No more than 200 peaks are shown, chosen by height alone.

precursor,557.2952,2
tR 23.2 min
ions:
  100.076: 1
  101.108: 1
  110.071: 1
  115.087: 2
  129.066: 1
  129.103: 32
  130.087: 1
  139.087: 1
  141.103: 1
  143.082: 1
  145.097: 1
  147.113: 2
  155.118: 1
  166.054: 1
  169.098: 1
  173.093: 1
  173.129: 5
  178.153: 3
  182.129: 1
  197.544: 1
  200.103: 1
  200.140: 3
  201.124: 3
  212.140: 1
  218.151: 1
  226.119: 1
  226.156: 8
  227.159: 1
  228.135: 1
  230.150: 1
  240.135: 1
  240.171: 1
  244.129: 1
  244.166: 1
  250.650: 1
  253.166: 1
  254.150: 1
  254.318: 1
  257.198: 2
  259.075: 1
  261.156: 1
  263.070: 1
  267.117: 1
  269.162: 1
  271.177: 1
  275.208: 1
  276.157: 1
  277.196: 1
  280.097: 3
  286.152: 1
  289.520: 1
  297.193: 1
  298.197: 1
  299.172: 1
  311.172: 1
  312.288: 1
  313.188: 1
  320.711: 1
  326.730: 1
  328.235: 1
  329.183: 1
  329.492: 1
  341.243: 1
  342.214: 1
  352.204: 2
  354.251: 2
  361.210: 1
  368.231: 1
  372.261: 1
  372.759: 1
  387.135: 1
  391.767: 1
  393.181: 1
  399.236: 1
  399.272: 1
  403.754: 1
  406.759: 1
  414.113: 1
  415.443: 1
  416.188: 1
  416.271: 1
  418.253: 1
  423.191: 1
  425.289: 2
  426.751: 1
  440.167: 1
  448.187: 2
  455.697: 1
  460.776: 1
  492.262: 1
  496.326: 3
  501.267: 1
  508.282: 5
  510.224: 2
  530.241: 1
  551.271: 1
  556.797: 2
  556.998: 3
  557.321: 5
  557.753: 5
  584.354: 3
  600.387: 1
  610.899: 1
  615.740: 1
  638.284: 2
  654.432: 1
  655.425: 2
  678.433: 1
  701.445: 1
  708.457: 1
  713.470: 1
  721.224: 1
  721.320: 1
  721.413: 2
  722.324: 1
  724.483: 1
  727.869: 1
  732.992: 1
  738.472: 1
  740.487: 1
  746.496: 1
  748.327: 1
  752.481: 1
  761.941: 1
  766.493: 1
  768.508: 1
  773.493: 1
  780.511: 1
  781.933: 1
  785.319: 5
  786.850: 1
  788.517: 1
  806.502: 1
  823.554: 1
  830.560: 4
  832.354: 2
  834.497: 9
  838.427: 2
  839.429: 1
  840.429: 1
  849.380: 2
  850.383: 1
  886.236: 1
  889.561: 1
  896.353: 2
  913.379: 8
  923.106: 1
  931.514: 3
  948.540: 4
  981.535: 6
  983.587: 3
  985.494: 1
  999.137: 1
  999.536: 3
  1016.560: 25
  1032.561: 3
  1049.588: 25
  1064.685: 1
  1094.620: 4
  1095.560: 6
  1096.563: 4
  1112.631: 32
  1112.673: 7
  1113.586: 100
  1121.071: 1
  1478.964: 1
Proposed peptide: REIGKHINM[Oxidation] [90%]
Modifications: oxidation on M9 | Chemical formula: C46H80N16O14S | Calculated mass: 1112.5761 Da | Intensity explained: 31% | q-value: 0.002 | Protein match: U5 small nuclear ribonucleoprotein 200 kDa helicase (SNRNP200, O75643) | Location: 519-527 | Organism: Homo sapiens | Observed mass: 1112.576 Da | Order not fixed by the main ion series: R1-E2, G4-K5
What each peak is:
imm(K) 101.11
imm(H) 110.07
y1 166.05
y2-17 263.07
y2 280.10
b2 286.15
y3-64 329.18
b6-18^2 352.20
b6^2 361.21
y3 393.18
b3 399.24
y4 530.24
b5 584.35
b6 721.41
a7 806.50
b7 834.50
b8-17 931.51
b8 948.54
precursor 1113.59

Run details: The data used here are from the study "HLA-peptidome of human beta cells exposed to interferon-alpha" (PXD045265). Material from Homo sapiens was analysed. Sample details: strain: ECN90 beta-cell line; material: pancreatic beta cells; treatment: interferon-alpha; fraction: even HPLC fractions pool. No enzymatic digestion preceded the measurement of these peptides. Which instrument? Q Exactive HF.